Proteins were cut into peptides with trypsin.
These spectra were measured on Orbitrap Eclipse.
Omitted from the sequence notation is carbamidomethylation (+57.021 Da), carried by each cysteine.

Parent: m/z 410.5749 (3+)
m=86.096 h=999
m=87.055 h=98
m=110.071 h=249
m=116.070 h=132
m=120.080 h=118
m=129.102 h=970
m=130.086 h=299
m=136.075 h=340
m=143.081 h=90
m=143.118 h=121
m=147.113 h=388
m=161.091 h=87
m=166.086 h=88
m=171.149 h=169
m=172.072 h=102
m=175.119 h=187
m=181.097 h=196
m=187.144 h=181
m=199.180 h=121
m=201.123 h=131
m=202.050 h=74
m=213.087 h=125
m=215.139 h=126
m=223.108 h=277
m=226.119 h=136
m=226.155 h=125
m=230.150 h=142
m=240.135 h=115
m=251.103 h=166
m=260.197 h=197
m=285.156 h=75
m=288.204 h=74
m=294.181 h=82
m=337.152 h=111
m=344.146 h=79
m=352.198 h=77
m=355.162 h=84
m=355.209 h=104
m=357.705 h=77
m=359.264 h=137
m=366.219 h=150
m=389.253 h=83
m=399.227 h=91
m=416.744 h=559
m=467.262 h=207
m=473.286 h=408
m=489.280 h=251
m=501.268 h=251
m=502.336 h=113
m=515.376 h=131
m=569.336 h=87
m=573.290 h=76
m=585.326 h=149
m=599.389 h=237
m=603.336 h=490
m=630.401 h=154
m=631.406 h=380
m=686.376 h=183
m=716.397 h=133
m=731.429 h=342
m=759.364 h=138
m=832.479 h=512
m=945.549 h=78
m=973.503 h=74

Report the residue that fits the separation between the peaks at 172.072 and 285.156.
The distance between the peaks is 113.084, which fits the residue mass of leucine or isoleucine (L/I), 113.084.

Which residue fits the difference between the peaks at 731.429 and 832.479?
A difference of 101.050 is observed; it matches threonine (T), residue mass 101.048.

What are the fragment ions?
86.096 [immonium L/I], 87.055 [a1], 129.102 [y1-H2O], 130.086 [y1-NH3], 147.113 [y1], 172.072 [b2], 260.197 [y2], 285.156 [b3], 344.146 [int(EDV)], 357.705 [y6-NH3^2], 359.264 [y3], 366.219 [y6^2], 416.744 [y7^2], 473.286 [y8^2], 585.326 [y5-H2O], 603.336 [y5], 731.429 [y6], 832.479 [y7]

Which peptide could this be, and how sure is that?
NGLITKEDVLK
Posterior probability: 0.99

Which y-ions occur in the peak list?
y1, y2, y3, y5, y6, y7 and y8.